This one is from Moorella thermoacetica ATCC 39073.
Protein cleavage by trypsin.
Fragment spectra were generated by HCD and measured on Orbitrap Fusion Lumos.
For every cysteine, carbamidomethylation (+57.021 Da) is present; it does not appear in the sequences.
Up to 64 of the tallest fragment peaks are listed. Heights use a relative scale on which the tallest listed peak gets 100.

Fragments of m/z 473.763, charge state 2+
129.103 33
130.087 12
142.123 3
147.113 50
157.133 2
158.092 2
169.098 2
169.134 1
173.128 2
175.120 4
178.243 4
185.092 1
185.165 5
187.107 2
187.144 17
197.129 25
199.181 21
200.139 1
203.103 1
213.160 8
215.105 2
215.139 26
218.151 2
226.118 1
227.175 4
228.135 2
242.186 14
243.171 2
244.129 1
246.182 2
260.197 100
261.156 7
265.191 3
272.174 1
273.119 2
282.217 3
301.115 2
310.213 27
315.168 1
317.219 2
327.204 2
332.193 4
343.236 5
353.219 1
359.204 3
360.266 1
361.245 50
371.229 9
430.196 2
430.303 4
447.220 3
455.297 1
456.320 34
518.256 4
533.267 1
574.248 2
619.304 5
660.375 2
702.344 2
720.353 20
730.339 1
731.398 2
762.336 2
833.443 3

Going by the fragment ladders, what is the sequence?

The precursor sits at m/z 473.763 with charge 2+, so the neutral mass is 945.511 Da.

From a start of water plus a proton (19.018), the y ions read from the C-terminal end:
y1 147.113: +128.095 = K
y2 218.151: +71.038 = A
y3 332.193: +114.042 = N
y4 447.220: +115.027 = D
y5 518.256: +71.036 = A
y6 619.304: +101.048 = T
y7 720.353: +101.049 = T
y8 833.443: +113.090 = L/I
From the final y ion to the whole peptide (MH+): 113.08 = L/I

The peptide in the match is IITTADNAK, at 945.513 Da by calculation. Caveat: nothing in these steps tells L from I.

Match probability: 0.99
Fragment ions: 129.10 is y1-H2O, 130.09 is y1-NH3, 147.11 is y1, 199.18 is a2, 200.14 is y2-H2O, 218.15 is y2, 227.18 is b2, 301.12 is int ADN, 310.21 is b3-H2O, 315.17 is y3-NH3, 332.19 is y3, 430.20 is y4-NH3, 447.22 is y4, 518.26 is y5, 619.30 is y6, 702.34 is y7-H2O, 720.35 is y7, 833.44 is y8